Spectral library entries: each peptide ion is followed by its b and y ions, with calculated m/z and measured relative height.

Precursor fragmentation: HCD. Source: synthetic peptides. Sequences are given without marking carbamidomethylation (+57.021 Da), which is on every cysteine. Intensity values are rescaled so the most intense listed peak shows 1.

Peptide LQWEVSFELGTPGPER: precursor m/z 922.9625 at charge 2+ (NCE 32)
175.119   0.23 y1
242.150   0.43 b2
428.229   0.09 b3
555.289   0.64 y5
557.272   0.09 b4
656.340   0.11 b5
713.358   0.56 y7
826.442   0.35 y8
955.484   0.28 y9
1102.553   0.28 y10
1189.589   1.00 b10
1288.653   0.54 y12
1387.689   0.08 b12
1417.696   0.28 y13
1603.775   0.37 y14

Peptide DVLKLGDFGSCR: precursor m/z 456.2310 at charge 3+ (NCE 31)
175.119   0.12 y1
211.594   0.06 y3^2
215.103   0.34 b2
240.105   0.02 y4^2
313.639   0.05 y5^2
328.187   0.04 b3
335.150   0.14 y2
371.211   0.05 b7^2
422.182   0.28 y3
444.745   0.02 b8^2
479.203   1.00 y4
520.253   0.49 y9^2
569.366   0.06 b5
576.795   0.47 y10^2
626.271   0.41 y5
741.414   0.21 b7
798.320   0.55 y7
888.483   0.03 b8
911.404   0.89 y8
1039.499   0.02 y9

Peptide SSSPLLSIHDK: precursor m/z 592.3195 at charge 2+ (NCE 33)
147.113   0.07 y1
175.071   0.13 b2
262.103   0.03 b3
262.140   0.18 y2
359.156   0.04 b4
399.199   0.44 y3
413.245   0.04 y7^2
461.771   1.00 y8^2
472.240   0.04 b5
505.287   0.27 y9^2
512.283   0.16 y4
548.803   0.01 y10^2
599.315   0.74 y5
712.399   0.99 y6
825.483   0.49 y7
922.536   0.85 y8
1009.568   0.17 y9
1096.600   0.01 y10

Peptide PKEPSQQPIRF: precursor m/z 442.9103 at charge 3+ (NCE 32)
166.086   0.03 y1
226.155   0.08 b2
266.666   0.10 y4^2
270.145   0.03 b5^2
322.187   0.10 y2
334.174   0.08 b6^2
355.198   0.11 b3
398.203   0.02 b7^2
435.271   0.10 y3
438.240   0.01 y7^2
532.324   1.00 y4
539.282   0.03 b5
660.383   0.13 y5
667.341   0.05 b6
788.441   0.02 y6
972.526   0.01 y8

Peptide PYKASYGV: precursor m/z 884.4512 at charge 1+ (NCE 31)
261.123   0.72 b2
389.218   0.67 b3
460.255   1.00 b4
547.287   0.40 b5
624.335   0.60 y6
710.351   0.62 b6
767.372   0.26 b7
787.398   0.18 y7